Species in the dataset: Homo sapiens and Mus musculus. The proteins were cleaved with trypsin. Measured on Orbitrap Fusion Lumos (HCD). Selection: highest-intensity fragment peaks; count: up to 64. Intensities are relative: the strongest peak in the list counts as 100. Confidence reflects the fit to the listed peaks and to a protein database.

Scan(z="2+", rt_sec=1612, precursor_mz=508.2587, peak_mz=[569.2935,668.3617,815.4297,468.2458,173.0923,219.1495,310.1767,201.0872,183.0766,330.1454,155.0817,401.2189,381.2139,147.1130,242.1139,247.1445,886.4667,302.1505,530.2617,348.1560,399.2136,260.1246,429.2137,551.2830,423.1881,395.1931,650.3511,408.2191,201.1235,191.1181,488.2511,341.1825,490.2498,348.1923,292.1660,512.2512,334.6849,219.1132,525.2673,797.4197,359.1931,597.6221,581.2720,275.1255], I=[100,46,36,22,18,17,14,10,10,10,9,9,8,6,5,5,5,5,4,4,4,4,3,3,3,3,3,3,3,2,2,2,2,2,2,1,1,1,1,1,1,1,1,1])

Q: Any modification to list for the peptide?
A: No modification to report.

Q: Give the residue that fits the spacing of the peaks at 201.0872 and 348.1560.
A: The interval measures 147.0688 and matches phenylalanine (F), residue mass 147.0684.

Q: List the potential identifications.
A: EAFVTSAYK - very high, 99%

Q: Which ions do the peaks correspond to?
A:
147.1130  y(1)
173.0923  a(2)
183.0766  b(2)-H2O
191.1181  int. AF-CO
201.0872  b(2)
201.1235  int. VT
219.1132  int. AF
219.1495  int. FV-CO
242.1139  int. TSA-H2O
247.1445  int. FV
260.1246  int. TSA
292.1660  y(2)-H2O
310.1767  y(2)
330.1454  b(3)-H2O
334.6849  y(6)(2+)
348.1560  b(3)
348.1923  int. FVT
359.1931  int. VTSA
381.2139  y(3)
399.2136  y(7)-H2O(2+)
408.2191  y(7)(2+)
423.1881  int. TSAY
429.2137  b(4)-H2O
468.2458  y(4)
530.2617  b(5)-H2O
551.2830  y(5)-H2O
569.2935  y(5)
650.3511  y(6)-H2O
668.3617  y(6)
797.4197  y(7)-H2O
815.4297  y(7)
886.4667  y(8)

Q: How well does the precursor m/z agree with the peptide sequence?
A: Calculation gives m/z 508.2584, hence an error of +0.6 ppm.

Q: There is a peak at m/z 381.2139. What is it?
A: The peak at m/z 381.2139 comes from y(3), that is, the last 3 residues (AYK), charge 1+.

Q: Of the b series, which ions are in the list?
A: b2 and b3.

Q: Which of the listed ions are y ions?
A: y1, y2, y3, y4, y5, y6, y7 and y8.